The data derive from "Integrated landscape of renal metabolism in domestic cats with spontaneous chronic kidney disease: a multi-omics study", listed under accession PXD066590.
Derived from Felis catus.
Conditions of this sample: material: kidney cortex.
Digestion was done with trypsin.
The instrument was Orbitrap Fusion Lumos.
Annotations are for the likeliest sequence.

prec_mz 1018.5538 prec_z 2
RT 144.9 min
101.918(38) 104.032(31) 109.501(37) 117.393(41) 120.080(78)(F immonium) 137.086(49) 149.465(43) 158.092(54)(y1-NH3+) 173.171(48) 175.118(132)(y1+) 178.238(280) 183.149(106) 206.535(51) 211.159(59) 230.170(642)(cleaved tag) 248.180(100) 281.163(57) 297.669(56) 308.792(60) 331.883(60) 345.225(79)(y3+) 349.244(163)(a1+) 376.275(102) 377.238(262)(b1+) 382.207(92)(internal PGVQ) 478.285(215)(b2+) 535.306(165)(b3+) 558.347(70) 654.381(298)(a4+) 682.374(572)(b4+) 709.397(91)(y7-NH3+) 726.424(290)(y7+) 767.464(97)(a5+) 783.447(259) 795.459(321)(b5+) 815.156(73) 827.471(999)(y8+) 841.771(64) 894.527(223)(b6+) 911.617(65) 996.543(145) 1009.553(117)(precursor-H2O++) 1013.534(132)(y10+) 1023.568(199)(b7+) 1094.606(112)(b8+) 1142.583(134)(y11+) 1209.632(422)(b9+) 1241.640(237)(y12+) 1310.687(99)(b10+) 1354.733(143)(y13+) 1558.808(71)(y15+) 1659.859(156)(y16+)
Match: (+229.16)-FTGFIVEADTPGVQIGR (confident, 99%)
Molecular formula: C90[13C]4H147N22[15N]O27; Calculated mass: 2035.0941 Da; Share of listed intensity explained: 78%; Bond coverage: 12 of 16; Source protein: Medium-chain specific acyl-CoA dehydrogenase, mitochondrial (ALDH1A3, A0ABI7Y1A1); Location: 279-295; Protein's organism: Felis catus